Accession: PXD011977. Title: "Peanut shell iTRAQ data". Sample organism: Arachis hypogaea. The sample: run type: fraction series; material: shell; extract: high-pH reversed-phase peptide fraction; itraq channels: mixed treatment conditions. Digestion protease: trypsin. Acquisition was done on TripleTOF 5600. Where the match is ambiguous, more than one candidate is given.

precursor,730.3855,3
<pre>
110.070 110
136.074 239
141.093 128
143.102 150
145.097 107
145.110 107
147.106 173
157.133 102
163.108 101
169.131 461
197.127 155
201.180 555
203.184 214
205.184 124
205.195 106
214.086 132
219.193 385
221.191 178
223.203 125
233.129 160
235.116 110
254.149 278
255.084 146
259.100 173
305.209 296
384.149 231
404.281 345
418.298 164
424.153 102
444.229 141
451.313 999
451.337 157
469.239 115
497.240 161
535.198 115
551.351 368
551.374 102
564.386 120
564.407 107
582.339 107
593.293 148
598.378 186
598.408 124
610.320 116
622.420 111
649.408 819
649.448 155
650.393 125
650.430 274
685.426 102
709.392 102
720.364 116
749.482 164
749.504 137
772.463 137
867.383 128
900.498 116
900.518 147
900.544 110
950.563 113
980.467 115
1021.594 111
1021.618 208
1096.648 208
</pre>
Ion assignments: a2 (157.133) | b4 (444.229) | y1 (451.313) | y2 (598.378) | y3 (685.426) | y4 (772.463) | b7 (867.383) | y6 (900.518) | b8 (980.467) | y8 (1096.648)
Proposed sequence: LAMQEFM[Oxidation]ILPVGASSFK[iTRAQ8plex] (favoured); LAM[Oxidation]QEFMILPVGASSFK[iTRAQ8plex] (outside chance)
Positional isomers that this scan does not fully resolve.
Measured neutral mass: 2188.135 Da